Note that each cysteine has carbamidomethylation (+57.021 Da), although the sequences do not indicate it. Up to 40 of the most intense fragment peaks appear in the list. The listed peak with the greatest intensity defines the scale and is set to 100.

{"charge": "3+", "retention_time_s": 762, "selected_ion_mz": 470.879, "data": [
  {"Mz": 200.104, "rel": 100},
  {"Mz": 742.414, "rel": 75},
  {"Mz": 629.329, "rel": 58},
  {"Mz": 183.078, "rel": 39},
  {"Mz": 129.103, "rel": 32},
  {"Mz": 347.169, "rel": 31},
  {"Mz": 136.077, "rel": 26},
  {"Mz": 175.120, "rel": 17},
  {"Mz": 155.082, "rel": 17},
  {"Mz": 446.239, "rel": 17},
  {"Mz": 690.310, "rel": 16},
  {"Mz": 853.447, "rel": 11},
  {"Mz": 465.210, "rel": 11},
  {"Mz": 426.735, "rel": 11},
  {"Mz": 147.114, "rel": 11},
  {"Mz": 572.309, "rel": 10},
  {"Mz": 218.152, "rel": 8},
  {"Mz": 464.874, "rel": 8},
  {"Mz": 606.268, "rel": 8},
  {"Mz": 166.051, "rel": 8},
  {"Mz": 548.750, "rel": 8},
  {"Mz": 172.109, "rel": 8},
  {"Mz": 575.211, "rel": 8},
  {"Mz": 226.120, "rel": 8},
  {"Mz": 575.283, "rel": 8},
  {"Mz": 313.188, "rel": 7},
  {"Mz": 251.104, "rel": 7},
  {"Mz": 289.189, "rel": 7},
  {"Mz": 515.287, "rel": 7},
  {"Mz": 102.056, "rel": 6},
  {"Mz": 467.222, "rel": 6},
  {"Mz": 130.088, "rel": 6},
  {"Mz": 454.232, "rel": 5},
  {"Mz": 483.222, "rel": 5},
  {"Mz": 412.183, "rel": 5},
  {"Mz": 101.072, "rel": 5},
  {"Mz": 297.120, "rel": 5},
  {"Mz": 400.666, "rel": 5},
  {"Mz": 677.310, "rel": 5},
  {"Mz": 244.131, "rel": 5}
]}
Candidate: QADYDKDEVGDR
Match confidence: 99%
Runners-up: none
Formula: C57H87N17O25; Calculated mass: 1409.6059 Da; Species: Homo sapiens; Residues the ladder does not order: Q1-A2, D5-K6, G10-D11
Fragment annotation: a1 = 101.072, imm. E = 102.056, imm. Y = 136.077, a2 = 172.109, y1 = 175.120, b2-NH3 = 183.078, b2 = 200.104, int. DK = 244.131, b3-H2O = 297.120, y3 = 347.169, y4 = 446.239, prec-H2O(3+) = 464.874, prec-H2O(3+) iso1 = 465.210, y8(2+) = 467.222, y9(2+) = 548.750, b5-H2O = 575.211, y5 = 575.283, y10(2+) = 606.268, y6 = 690.310
Probably co-isolated: AQLGGPEAAK, 2+, precursor 471.26. Ions: y1 = 147.114, y2 = 218.152, y3 = 289.189, b3 = 313.188, y5 = 515.287, y6 = 572.309, y7 = 629.329, y8 = 742.414

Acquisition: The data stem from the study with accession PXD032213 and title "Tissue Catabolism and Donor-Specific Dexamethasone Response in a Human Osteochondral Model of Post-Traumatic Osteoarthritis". Sample: Homo sapiens. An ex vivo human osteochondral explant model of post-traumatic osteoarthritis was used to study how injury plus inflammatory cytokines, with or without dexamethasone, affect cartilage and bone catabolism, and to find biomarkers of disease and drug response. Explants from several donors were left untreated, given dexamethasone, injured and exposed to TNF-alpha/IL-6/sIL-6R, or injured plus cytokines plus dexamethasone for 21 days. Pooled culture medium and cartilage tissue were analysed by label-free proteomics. Recorded for this sample: material: explant culture medium; clinical group: normal (Collins grade 0-1); treatment: mechanical injury + TNF-alpha/IL-6/sIL-6R; dose: 60% strain impact; 25 ng/mL TNF-alpha + 50 ng/mL IL-6 + 250 ng/mL sIL-6R; time: pooled medium days 3-21; medium: low-glucose phenol red-free DMEM. Protein digestion was performed with trypsin. Instrument = Q Exactive HF-X; fragmentation = HCD.